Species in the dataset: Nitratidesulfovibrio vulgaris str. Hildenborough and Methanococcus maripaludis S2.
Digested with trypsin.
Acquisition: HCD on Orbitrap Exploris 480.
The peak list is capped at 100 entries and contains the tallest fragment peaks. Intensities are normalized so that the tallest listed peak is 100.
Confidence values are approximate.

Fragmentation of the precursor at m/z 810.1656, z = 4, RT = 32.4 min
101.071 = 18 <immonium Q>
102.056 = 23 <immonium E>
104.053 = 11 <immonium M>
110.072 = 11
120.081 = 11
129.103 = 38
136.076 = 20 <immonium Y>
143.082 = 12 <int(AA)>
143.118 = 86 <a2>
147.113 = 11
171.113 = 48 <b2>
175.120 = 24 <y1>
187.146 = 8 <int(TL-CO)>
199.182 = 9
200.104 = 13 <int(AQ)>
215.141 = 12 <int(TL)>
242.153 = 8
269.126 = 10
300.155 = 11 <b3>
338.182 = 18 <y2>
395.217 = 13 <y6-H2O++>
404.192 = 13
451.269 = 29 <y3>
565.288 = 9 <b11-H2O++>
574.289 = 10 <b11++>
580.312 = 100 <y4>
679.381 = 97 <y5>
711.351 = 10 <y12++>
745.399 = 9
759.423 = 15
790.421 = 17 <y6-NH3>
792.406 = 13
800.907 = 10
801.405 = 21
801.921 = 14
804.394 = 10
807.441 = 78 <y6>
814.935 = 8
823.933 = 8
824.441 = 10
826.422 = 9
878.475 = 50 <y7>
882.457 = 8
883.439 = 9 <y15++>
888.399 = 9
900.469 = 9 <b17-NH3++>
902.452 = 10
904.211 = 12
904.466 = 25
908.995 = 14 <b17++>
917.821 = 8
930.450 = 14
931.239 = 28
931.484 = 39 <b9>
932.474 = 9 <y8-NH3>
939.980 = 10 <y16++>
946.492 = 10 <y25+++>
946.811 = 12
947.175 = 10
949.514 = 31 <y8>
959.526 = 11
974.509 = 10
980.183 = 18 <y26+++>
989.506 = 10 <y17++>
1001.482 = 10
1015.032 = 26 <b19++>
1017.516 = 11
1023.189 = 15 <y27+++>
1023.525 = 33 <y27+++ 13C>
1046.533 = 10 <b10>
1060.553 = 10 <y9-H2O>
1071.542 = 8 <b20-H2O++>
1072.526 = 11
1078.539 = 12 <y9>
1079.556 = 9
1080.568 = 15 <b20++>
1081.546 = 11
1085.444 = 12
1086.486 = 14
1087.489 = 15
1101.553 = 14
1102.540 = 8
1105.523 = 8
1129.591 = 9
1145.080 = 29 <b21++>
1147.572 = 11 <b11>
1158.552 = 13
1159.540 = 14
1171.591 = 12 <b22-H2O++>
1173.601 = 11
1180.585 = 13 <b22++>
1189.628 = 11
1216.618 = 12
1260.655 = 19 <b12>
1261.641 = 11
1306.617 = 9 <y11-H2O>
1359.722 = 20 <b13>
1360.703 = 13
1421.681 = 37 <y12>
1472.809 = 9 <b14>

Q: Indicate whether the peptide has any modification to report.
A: Nope.

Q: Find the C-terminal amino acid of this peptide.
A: Residue: arginine (R).

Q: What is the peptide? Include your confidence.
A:
1. GLETSSSLRDTLVLDKTPDMEAAQVEIYR (99%)

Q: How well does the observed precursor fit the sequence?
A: Theoretical m/z 810.1631; mass error +3.0 ppm.

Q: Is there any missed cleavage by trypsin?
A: 2 (after R9 and K16).

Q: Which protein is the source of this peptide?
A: DNA-directed RNA polymerase subunit beta (rpoB, Q727C7, Nitratidesulfovibrio vulgaris), residues 340 to 368.